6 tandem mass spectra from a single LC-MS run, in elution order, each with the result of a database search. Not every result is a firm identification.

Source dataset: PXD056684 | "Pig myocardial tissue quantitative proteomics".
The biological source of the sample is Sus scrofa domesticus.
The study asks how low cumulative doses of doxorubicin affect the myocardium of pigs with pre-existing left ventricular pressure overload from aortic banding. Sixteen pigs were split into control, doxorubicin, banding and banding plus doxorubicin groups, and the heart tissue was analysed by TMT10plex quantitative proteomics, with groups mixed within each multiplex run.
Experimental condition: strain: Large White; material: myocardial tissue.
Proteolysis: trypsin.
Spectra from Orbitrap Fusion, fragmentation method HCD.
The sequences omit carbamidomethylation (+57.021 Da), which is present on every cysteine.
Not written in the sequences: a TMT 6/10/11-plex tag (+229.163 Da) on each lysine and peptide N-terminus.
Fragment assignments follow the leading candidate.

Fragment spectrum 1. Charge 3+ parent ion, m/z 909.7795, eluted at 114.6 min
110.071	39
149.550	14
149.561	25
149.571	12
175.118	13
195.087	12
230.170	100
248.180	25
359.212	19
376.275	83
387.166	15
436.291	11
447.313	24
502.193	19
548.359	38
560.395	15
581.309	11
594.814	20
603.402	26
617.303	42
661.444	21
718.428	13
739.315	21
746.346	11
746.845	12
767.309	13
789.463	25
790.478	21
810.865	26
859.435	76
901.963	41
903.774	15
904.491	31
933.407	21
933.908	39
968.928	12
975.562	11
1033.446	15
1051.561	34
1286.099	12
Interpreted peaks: none made
Top hit: unknown

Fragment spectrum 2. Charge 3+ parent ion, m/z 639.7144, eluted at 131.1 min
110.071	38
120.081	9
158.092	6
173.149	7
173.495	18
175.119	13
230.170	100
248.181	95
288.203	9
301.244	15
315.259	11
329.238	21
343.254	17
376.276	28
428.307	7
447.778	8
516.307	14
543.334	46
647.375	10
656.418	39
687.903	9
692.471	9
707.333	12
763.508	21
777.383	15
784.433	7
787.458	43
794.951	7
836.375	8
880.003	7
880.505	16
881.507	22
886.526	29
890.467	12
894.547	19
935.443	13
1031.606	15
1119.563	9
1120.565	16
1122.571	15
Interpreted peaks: 158.09: y1-NH3; 175.12: y1; 230.17: whole tag; 288.20: y2; 301.24: a1; 329.24: b1; 794.95: y14^2+
Top hit: VLYDISEVLPGTLLR
How sure: 0.55
Not ruled out: another sequence or form (prob. 0.45)

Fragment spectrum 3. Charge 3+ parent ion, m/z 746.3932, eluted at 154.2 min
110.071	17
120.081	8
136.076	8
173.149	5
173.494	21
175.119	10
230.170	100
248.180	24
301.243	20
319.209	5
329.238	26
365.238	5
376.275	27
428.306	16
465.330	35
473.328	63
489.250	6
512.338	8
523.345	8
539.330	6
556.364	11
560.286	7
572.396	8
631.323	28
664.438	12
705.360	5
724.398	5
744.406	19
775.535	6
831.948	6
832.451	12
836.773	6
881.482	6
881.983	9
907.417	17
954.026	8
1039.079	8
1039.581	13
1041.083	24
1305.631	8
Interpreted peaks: none made
Top hit: no reliable match

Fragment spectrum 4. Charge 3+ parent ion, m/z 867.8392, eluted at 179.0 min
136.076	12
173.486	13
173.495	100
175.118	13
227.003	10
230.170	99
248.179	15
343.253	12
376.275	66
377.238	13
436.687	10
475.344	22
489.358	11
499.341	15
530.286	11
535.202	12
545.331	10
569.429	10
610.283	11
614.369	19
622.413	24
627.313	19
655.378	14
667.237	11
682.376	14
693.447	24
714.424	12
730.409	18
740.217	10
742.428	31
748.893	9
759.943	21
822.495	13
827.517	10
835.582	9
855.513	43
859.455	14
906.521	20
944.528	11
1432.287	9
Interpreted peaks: none made
Top hit: no peptide assigned
Seems to contain ions of: LMAGQEDSNGCINYEAFVK, 3+, precursor 868.77. Ions: 376.28: y1; 475.34: y2; 545.33: b3; 622.41: y3; 693.45: y4; 730.41: b5; 822.50: y5; 859.46: b6

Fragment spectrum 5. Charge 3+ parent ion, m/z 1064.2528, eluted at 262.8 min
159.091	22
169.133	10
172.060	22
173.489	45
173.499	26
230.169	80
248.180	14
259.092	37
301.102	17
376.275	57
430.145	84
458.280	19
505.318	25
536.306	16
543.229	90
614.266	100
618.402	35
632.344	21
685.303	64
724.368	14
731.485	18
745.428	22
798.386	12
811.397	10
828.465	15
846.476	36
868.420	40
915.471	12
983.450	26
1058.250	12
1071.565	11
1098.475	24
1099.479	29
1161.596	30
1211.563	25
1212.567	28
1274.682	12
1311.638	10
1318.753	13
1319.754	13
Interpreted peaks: none made
Top hit: unassigned
Seems to contain ions of: DSVTITWEIPTVDGGAPVNNYIIEK, 3+, precursor 1063.91. Ions: 376.28: y1; 505.32: y2; 618.40: y3; 632.34: b4; 731.49: y4; 745.43: b5; 846.48: b6; 1161.60: b8; 1274.68: b9; 1318.75: y9

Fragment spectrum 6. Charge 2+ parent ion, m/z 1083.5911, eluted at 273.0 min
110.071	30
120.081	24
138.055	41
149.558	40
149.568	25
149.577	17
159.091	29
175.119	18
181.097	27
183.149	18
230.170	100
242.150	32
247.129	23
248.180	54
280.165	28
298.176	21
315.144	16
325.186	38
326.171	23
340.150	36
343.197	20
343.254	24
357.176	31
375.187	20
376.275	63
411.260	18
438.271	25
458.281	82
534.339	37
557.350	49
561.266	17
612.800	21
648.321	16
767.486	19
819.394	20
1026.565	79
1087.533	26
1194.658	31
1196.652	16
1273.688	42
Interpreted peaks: none made
Top hit: unidentified